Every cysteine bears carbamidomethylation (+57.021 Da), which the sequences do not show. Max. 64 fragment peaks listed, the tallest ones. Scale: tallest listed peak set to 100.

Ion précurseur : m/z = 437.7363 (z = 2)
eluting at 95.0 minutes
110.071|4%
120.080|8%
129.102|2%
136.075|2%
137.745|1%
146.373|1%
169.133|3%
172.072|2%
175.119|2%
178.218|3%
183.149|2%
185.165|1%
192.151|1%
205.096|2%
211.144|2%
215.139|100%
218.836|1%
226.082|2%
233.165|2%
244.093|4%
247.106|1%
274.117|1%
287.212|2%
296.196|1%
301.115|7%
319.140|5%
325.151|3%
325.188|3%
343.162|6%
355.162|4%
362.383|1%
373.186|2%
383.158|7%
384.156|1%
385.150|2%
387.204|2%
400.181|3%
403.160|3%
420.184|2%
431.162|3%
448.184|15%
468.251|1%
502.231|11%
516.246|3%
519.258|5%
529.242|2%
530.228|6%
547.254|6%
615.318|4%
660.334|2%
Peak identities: 120.080: immonium F, 172.072: int. GN, 183.149: int. IP-CO, 205.096: b2, 211.144: int. IP, 215.139: y2, 226.082: int. NE-H2O, 244.093: int. NE, 301.115: int. GNE, 319.140: b3, 325.151: int. NEV-H2O, 343.162: int. NEV, 400.181: int. GNEV, 431.162: b4-NH3, 448.184: b4, 519.258: a5, 529.242: b5-H2O, 530.228: b5-NH3, 547.254: b5, 660.334: b6
Possible sequences:
1. FGNEVIPV 95%
PTMs: none
Intensity explained: 71%
Bonds covered: 5 of 7
Protein match: Acetyl-CoA acetyltransferase, mitochondrial (ACAT1, P24752)
Precursor neutral mass: 873.458 Da

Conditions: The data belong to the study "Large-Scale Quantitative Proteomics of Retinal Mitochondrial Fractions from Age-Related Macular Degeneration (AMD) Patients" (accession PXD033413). Biological source: Homo sapiens. Experimental condition: material: retinal pigment epithelium, organelle-enriched fraction; clinical group: early AMD (Minnesota Grading System stage 2). Protease used: trypsin. The data come from Orbitrap Fusion Lumos.